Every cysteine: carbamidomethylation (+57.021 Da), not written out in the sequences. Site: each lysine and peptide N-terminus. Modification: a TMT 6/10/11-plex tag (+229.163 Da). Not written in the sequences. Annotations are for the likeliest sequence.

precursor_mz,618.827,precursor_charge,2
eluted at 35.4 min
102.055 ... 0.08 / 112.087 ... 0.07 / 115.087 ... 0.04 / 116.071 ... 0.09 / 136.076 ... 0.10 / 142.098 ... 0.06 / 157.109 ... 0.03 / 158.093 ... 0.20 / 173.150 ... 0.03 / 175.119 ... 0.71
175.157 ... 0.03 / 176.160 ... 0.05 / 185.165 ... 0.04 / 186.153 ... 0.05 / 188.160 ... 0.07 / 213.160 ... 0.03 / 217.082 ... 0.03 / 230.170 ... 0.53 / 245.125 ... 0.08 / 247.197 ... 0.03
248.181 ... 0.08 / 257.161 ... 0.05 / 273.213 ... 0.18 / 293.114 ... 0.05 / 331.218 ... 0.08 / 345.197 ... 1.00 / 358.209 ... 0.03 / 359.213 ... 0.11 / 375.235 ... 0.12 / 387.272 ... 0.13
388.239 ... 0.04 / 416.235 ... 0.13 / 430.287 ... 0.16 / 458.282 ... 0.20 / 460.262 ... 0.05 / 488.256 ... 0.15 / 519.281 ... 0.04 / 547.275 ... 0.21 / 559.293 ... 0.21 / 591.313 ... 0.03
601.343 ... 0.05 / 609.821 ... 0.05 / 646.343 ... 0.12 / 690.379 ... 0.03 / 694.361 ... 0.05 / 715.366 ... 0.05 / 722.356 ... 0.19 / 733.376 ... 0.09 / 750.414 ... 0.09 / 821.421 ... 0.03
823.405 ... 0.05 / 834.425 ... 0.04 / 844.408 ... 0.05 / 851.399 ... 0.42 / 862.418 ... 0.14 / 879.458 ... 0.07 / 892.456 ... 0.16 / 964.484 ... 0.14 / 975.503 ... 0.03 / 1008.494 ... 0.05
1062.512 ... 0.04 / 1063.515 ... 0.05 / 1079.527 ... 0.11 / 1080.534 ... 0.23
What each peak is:
m/z 112.087: imm. R-NH3
m/z 157.109: y1-H2O
m/z 158.093: y1-NH3
m/z 175.119: y1
m/z 217.082: int. SQ[Deamidated]
m/z 230.170: whole tag
m/z 245.125: y2-NH3
m/z 345.197: b1
m/z 358.209: y3-NH3
m/z 375.235: y3
m/z 388.239: a2
m/z 416.235: b2
m/z 519.281: a3
m/z 547.275: b3
m/z 591.313: y5
m/z 609.821: precursor-H2O^2
m/z 646.343: b4
m/z 690.379: y6
m/z 715.366: b5-H2O
m/z 733.376: b5
m/z 821.421: y7
m/z 834.425: a6
m/z 844.408: b6-H2O
m/z 862.418: b6
m/z 892.456: y8
m/z 975.503: b7
Best candidate: DAMVSQ[Deamidated]LSR
Certainty: secure, 99%
Competing matches: none
Modified residues: deamidation on Q6
Chemical formula: C48[13C]4H90N13[15N]O18S
Calculated mass: 1235.6383 Da
Explained intensity: 53%
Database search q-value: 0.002
Taxon: Mus musculus
Neutral mass: 1235.639 Da

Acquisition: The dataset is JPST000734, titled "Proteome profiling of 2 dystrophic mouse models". Sample source (organism): Mus musculus. Sample details: strain: C57BL/6 background; material: tibialis anterior muscle; health: mixed: healthy and Duchenne muscular dystrophy models; multiplexed genotypes: wild type, mdx, mdx52 (3 mice each); fraction: IEF fraction 29. Proteolysis was carried out with trypsin. Tandem mass spectra were obtained on Q Exactive by means of HCD fragmentation.